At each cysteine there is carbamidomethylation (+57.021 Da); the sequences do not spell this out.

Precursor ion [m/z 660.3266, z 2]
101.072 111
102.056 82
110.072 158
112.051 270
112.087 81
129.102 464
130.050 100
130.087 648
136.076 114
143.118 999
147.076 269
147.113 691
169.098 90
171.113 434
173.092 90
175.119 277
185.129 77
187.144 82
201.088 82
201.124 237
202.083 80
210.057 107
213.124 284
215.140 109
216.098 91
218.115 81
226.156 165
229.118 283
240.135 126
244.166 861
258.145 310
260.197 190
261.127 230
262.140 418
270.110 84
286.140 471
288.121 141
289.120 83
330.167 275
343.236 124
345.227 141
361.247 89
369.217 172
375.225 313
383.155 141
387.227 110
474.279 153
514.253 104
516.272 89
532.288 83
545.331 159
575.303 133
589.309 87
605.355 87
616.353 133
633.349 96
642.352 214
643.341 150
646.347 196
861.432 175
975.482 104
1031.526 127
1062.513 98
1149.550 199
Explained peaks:
| m/z | ion |
|---|---|
| 147.113 | y1 +K |
| 244.166 | y2 +P |
| 343.236 | y3 +V |
| 646.347 | y6 +TSD |
| 861.432 | y8 +SQ |
| 975.482 | y9 +N |
| 1062.513 | y10 +S |
| 1149.550 | y11 +S |
| 171.113 | b2 +GI |
| 258.145 | b3 +S |
| 129.102 | y1-H2O |
| 130.087 | y1-NH3 |
| 226.156 | y2-H2O |
| 240.135 | b3-H2O |
| 143.118 | a2 |
| 101.072 | immonium Q |
Peptide call: GISSNSQTSDVPK (very strong, 99%)
Modifications: none; Formula: C53H90N16O23; Monoisotopic mass: 1318.6365 Da; Mass error: +1.6 ppm; Explained intensity: 43%; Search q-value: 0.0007; Protein: RING-type E3 ubiquitin transferase (CELE_H05L14.2, A0A1T5HUI7); Protein positions: 41-53; Measured neutral mass: 1318.639 Da; Stretches of unproven order: G1-I2, S6-Q7, T8-D10

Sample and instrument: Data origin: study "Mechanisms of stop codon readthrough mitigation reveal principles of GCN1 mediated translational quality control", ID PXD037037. Organisms in this study: Caenorhabditis elegans and Homo sapiens. Cleavage enzyme: trypsin. For these measurements the instrument was Q Exactive HF and fragmentation was done by HCD.